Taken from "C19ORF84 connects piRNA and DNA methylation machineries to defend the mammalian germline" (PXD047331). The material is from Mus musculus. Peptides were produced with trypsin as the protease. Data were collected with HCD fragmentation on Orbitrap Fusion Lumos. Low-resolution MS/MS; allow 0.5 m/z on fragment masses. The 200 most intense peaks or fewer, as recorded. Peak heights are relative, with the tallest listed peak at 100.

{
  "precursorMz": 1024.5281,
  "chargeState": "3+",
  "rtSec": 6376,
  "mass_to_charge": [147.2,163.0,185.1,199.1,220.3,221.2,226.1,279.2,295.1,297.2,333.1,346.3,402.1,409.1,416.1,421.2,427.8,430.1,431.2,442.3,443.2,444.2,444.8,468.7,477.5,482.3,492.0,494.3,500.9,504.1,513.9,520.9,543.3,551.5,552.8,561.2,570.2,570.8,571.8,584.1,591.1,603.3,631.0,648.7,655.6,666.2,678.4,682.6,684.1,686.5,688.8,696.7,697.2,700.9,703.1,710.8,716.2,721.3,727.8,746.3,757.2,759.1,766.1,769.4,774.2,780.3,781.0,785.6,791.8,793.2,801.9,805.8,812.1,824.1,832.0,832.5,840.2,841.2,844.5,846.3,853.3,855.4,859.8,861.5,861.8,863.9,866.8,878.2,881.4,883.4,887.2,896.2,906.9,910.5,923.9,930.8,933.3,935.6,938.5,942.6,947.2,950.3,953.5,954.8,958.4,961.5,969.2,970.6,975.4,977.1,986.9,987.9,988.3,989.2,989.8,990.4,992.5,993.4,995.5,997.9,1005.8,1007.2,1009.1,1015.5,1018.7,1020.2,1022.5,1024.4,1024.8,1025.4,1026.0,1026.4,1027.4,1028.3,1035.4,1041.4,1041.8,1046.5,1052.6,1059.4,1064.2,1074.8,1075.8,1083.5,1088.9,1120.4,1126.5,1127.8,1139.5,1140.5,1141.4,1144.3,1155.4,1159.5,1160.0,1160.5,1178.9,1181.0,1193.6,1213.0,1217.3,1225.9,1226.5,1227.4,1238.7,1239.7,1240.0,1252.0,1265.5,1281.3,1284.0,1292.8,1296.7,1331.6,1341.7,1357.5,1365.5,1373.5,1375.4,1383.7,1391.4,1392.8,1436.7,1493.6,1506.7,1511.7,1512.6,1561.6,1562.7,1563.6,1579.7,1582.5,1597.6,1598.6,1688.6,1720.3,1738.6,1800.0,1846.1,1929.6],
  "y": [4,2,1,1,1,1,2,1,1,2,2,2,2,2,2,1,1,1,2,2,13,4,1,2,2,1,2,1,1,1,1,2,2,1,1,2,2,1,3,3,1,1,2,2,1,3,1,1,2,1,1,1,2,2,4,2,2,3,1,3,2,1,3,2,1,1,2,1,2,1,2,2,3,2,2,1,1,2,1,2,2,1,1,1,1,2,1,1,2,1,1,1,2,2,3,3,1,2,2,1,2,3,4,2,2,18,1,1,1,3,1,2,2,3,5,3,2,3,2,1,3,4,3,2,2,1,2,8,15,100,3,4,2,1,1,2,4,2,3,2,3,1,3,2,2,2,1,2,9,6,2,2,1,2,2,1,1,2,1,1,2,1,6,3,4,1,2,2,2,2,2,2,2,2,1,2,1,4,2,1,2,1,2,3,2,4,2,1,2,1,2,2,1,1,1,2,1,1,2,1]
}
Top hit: RLSVQGQAISVVGSQSTM[Oxidation]SPLEEEVPQAK
Est. probability: 0.99
Calculated monoisotopic mass: 3070.5605 Da | Explained intensity: 14% | Bond coverage: 14 of 28 | Precursor neutral mass: 3070.562 Da | Stretches of unproven order: R1-Q5, G6-Q7, A8-I9, G13-Q15, S16-T17, L21-E24, Q27-A28
Matched peaks: 147.2 y1, 346.3 y3, 443.2 y4, 444.2 y4 isotope, 477.5 b9 2+, 520.9 b10 2+, 584.1 b5, 769.4 b7, 953.5 b9, 1015.5 b20 2+, 1018.7 precursor-H2O 3+, 1022.5 b10-H2O, 1139.5 y10, 1140.5 y10 isotope, 1226.5 y11, 1227.4 y11 isotope, 1238.7 b12, 1239.7 b12 isotope, 1265.5 b24 2+, 1373.5 y12, 1561.6 y14